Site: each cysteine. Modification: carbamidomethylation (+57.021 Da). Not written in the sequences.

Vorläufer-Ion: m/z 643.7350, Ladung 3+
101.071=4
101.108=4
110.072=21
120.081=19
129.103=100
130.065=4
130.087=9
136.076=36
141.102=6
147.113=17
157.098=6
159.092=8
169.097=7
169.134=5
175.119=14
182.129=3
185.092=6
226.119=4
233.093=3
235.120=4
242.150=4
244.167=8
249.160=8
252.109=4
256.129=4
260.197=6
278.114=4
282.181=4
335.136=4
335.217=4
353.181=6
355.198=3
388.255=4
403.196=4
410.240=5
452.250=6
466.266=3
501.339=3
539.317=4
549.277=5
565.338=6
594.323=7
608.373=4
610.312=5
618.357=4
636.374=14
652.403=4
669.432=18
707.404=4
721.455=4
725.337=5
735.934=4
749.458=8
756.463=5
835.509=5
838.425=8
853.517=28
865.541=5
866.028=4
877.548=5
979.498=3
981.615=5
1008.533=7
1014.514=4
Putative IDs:
- KAPPGTVLALKPSPALQIK: 99%
PTMs: none | Molecular formula: C90H157N23O23 | Monoisotopic mass: 1928.1823 Da | Precursor mass error: +0.5 ppm | Matched intensity: 51% | Bonds covered: 10 of 18 | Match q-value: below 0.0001 | Order not shown by the fragments: K1-A2, P3-A9, P14-A15
Peak labels: 101.071 is immonium Q | 101.108 is a1 | 129.103 is y1-18 | 130.087 is y1-17 | 147.113 is y1 | 182.129 is b2-18 | 256.129 is internal PGT | 260.197 is y2 | 282.181 is internal PAL | 335.217 is y6^2+ | 353.181 is internal PPGT | 355.198 is internal PGTV | 388.255 is y3 | 410.240 is internal KPSP | 452.250 is internal PPGTV | 466.266 is internal PSPAL | 501.339 is y4 | 539.317 is internal PGTVLA | 565.338 is internal PPGTVL | 594.323 is internal PSPALQ | 652.403 is y6-17 | 669.432 is y6 | 756.463 is y7 | 835.509 is b9 | 853.517 is y8 | 865.541 is y17^2+ | 981.615 is y9

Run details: Origin (species): Neurospora crassa. Recorded for this sample: strain: FGSC 2489; genotype: wild type; medium: Vogel's salts, pre-grown on 2% sucrose; treatment: D-galacturonic acid + L-rhamnose; dose: 1 mM each; time: 2 minute. Proteolysis was carried out with trypsin. Which instrument? Q Exactive.